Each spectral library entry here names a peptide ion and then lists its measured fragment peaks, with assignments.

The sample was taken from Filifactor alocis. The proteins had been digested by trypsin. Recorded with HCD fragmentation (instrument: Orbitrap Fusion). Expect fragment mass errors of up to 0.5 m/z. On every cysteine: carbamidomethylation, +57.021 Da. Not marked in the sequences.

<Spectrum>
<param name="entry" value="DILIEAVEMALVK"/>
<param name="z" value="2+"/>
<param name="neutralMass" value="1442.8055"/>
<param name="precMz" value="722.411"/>
<m_z>147.12 201.21 215.15 229.14 242.90 298.09 342.10 353.15 390.35 399.22 413.03 440.43 454.31 455.40 556.14 558.53 561.34 570.27 584.34 613.46 622.32 623.17 684.36 724.56 738.64 740.78 771.34 827.44 861.42 888.42 894.06 918.19 929.48 969.29 972.29 989.44 990.44 1004.64 1014.70 1102.52</m_z>
<rel>15 32 12 45 19 13 37 20 12 13 12 21 16 14 12 13 19 20 19 40 17 21 12 15 31 14 17 14 14 16 16 13 12 12 12 100 23 13 17 44</rel>
<ann>"y1" "a2" "" "b2" "" "" "b3" "" "" "" "" "" "" "" "" "" "y5" "" "b5" "" "" "" "" "" "" "" "" "" "" "" "" "" "" "" "" "y9" "y9 iso1" "" "b9" "y10"</ann>
</Spectrum>
Reliability: 0.99

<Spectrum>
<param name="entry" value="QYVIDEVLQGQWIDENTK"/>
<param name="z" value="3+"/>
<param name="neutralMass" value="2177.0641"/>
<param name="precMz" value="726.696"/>
<m_z>159.06 184.97 186.04 199.09 229.10 242.10 264.13 313.99 358.09 362.17 374.03 391.19 392.19 472.74 491.21 508.41 606.23 607.21 719.29 720.28 730.28 731.19 748.36 749.31 797.42 829.31 830.28 847.35 905.42 906.44 971.45 972.38 1033.33 1090.39 1091.40 1092.37 1165.58 1201.41 1218.54 1332.69</m_z>
<rel>55 25 18 21 27 31 25 21 27 23 20 24 24 18 27 38 86 35 100 39 48 21 44 19 29 33 28 65 82 31 31 30 37 93 46 19 25 47 20 18</rel>
<ann>"imm. W" "" "" "" "" "" "a2" "" "" "y3" "b3-NH3" "b3" "" "" "y4" "" "y5" "y5 iso1" "y6" "y6 iso1" "b12(2+) or b6-H2O" "" "b6" "b6 iso1" "" "" "" "b7" "y7" "y7 iso1" "" "" "y8" "y9" "y9 iso1" "" "" "" "y10" ""</ann>
</Spectrum>
Reliability: 0.99

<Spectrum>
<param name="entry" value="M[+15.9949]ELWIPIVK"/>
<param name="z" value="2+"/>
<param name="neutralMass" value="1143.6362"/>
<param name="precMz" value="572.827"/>
<m_z>147.13 159.04 185.06 204.04 211.17 213.09 215.08 228.26 244.29 246.06 249.12 259.00 260.23 261.36 276.95 277.98 300.18 308.09 310.01 313.03 326.14 390.04 456.20 457.30 481.01 504.27 537.41 540.82 553.73 555.34 569.40 576.16 609.19 700.37 755.38 756.46 770.44 868.48 897.19 1007.54</m_z>
<rel>27 13 11 8 14 14 12 9 11 18 29 21 12 10 33 8 12 9 11 9 13 35 100 22 14 12 8 17 8 10 21 10 8 11 32 22 13 33 9 18</rel>
<ann>"y1" "imm. W" "" "" "" "" "" "" "" "y2" "a2" "b2-H2O" "" "" "b2" "" "" "" "" "" "" "b3" "y4" "y4 iso1" "" "" "" "" "" "" "y5" "b4" "" "" "y6" "" "" "y7" "" ""</ann>
</Spectrum>
Reliability: 0.99

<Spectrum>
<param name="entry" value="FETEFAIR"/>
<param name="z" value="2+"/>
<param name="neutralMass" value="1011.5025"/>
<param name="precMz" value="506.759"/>
<m_z>147.17 171.14 175.05 186.09 186.96 199.12 203.11 204.13 213.24 231.13 233.12 249.00 249.99 276.96 277.97 359.22 360.16 363.57 377.98 392.02 415.27 421.03 442.35 443.32 447.18 456.74 488.60 489.24 490.22 497.93 533.19 635.27 636.26 736.27 737.29 847.33 848.21 865.33 866.35 915.62</m_z>
<rel>4 6 11 9 6 4 6 7 5 9 4 53 12 27 4 13 4 4 5 4 6 5 3 6 4 4 6 7 4 13 6 18 6 100 40 13 9 23 6 4</rel>
<ann>"" "" "y1" "" "" "" "" "" "" "" "" "a2" "" "b2" "" "y3" "" "" "b3" "" "" "" "" "" "" "" "" "" "" "prec-H2O(2+)" "" "y5" "" "y6" "y6 iso1" "y7-H2O" "y7-H2O iso1" "y7" "y7 iso1" ""</ann>
</Spectrum>
Reliability: 0.99